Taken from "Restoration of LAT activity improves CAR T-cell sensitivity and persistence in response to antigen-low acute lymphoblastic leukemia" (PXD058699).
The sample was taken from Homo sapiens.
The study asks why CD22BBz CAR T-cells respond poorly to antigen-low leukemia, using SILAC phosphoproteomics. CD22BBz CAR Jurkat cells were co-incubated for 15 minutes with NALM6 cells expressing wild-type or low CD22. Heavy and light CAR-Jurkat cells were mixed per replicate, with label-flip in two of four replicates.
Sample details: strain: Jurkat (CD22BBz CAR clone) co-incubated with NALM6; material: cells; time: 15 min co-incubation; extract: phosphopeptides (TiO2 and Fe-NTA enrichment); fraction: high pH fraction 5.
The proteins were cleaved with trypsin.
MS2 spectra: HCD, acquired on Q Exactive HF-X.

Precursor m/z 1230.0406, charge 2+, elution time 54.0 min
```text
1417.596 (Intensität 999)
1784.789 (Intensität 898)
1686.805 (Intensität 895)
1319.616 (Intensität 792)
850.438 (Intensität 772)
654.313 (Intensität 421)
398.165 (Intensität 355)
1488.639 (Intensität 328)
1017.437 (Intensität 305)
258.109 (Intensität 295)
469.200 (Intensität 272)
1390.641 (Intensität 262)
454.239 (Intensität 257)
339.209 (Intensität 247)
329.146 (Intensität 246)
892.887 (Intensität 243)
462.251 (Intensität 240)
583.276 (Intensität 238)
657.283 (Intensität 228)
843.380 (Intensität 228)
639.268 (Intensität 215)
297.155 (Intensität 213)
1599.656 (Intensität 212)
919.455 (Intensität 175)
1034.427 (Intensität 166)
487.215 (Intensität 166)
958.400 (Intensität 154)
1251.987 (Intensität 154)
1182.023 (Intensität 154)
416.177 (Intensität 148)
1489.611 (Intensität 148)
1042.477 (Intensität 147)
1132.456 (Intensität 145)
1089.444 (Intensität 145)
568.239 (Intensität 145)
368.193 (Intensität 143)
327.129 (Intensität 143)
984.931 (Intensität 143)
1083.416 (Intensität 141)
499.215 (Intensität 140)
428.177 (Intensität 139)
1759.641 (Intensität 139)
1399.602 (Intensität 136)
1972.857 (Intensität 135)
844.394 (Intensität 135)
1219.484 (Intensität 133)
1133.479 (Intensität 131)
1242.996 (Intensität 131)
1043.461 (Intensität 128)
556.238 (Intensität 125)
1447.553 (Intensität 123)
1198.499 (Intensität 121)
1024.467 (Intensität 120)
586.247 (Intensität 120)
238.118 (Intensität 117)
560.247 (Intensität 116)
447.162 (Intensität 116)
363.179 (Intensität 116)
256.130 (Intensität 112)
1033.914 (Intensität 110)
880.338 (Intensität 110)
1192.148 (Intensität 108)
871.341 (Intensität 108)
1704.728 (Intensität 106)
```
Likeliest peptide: DAAASASTPAQAPTSDS[+79.9663]PVAEDASR[+6.0201], 99%
Modifications: phosphorylation on S17 and a heavy SILAC label on R25
Molecular formula: C89[13C]6H154N29O45P
Precursor error: +3.0 ppm
Share of listed intensity explained: 70%
Bonds covered: 16 of 24
Organism: Homo sapiens
Neutral mass: 2458.067 Da
Assignments: b3 at 258.109, internal PAQ at 297.155, b4 at 329.146, y3 at 339.209, internal PAQA at 368.193, b5-H2O at 398.165, b5 at 416.177, y4 at 454.239, b6-H2O at 469.200, b6 at 487.215, b7-H2O at 556.238, y5 at 583.276, y6 at 654.313, b8-H2O at 657.283, b10 at 843.380, y8 at 850.438, y17(2+) at 892.887, y9-H3PO4 at 919.455, y9 at 1017.437, b12-H2O at 1024.467, b12 at 1042.477, y10 at 1132.456, y11 at 1219.484, y13-H3PO4 at 1319.616, y14-H3PO4 at 1390.641, y13-H2O at 1399.602, y13 at 1417.596, y14 at 1488.639, y15-NH3 at 1599.656, y17-H3PO4 at 1686.805, y17 at 1784.789, y19 at 1972.857